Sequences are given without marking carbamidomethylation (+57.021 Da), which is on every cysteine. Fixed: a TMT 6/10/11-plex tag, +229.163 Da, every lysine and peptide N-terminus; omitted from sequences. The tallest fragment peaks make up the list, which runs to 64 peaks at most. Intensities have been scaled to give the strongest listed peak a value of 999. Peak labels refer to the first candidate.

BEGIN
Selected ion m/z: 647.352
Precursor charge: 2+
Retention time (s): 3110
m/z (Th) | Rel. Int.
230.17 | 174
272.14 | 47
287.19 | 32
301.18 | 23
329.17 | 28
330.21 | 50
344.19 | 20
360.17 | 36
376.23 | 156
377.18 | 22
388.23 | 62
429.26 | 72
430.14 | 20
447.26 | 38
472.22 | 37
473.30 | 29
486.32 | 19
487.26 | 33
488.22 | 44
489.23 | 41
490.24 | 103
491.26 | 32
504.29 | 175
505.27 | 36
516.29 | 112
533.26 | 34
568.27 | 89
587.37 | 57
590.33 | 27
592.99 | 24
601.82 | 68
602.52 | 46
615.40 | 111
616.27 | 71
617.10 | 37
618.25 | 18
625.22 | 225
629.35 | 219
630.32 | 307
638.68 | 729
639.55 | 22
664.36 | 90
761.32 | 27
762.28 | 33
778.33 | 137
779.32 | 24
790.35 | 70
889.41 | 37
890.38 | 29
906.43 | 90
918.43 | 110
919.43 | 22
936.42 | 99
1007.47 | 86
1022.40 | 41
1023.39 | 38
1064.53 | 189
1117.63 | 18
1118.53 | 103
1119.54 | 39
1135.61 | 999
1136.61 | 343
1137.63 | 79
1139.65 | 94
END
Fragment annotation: 287.19 [b1]; 360.17 [a2]; 376.23 [y1]; 377.18 [y1 iso1]; 388.23 [b2]; 486.32 [y2-H2O]; 487.26 [y2-NH3]; 488.22 [a3]; 504.29 [y2]; 505.27 [y2 iso1]; 516.29 [b3]; 630.32 [b4]; 638.68 [p-H2O^2]; 664.36 [y3]; 761.32 [y4-NH3]; 778.33 [y4]; 779.32 [y4 iso1]; 790.35 [b5]; 889.41 [y5-NH3]; 906.43 [y5]; 918.43 [b6]; 919.43 [b6 iso1]; 1007.47 [y6]
Top hit: GTQNCQK (99%)
Chemical formula: C47[13C]8H94N14[15N]2O17S | Calculated monoisotopic mass: 1292.6913 Da | Bonds covered: 6 of 6 | Measured neutral mass: 1292.689 Da | Order not shown by the fragments: none

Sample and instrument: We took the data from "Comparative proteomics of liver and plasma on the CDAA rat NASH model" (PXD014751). Taxonomy: Rattus norvegicus. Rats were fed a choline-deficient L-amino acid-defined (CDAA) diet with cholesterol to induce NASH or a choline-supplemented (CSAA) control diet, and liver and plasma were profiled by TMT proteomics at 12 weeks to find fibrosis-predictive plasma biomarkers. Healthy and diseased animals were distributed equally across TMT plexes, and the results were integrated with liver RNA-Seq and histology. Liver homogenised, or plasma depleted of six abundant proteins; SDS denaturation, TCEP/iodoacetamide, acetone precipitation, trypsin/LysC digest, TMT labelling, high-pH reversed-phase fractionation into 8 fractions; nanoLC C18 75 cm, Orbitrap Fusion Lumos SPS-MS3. Experimental condition: strain: Han Wistar (RjHan:WI); time: 12 weeks on diet; diet: CDAA and CSAA animals mixed in one TMT plex. Proteolytic enzyme: trypsin. MS instrument: Orbitrap Fusion Lumos | fragmentation: CID. MS2 resolution: low (0.5 m/z tolerance).